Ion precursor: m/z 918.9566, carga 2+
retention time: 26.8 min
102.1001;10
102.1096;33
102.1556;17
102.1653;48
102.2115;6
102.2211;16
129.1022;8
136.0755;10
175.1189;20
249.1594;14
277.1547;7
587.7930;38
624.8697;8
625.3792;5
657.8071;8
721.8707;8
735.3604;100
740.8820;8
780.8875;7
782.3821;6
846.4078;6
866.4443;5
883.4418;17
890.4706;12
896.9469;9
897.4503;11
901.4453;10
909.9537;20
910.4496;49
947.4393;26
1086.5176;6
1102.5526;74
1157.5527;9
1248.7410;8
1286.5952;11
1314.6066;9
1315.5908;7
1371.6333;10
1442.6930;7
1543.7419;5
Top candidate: IYGTVEARPDWC(+71.04)ISR (long shot)
Precursor neutral mass: 1835.899 Da
Fragment annotation: 136.0755: imm. Y, 175.1189: y1, 249.1594: a2, 277.1547: b2, 587.7930: y9 2+, 735.3604: y5, 780.8875: y13 2+, 890.4706: b8, 909.9537: precursor-H2O 2+, 910.4496: precursor-NH3 2+, 947.4393: y7, 1086.5176: y8-NH3, 1102.5526: b10, 1157.5527: y9-NH3, 1286.5952: y10-NH3, 1543.7419: y13-NH3

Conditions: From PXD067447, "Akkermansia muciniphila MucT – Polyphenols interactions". Sample: Akkermansia muciniphila ATCC BAA-835. Recorded for this sample: strain: MucT (ATCC BAA-835); material: cells; medium: basal medium; treatment: vehicle control; time: 12 h. Peptides were produced with trypsin as the protease. Fragmentation was carried out by HCD, with Orbitrap Exploris 480 as the instrument.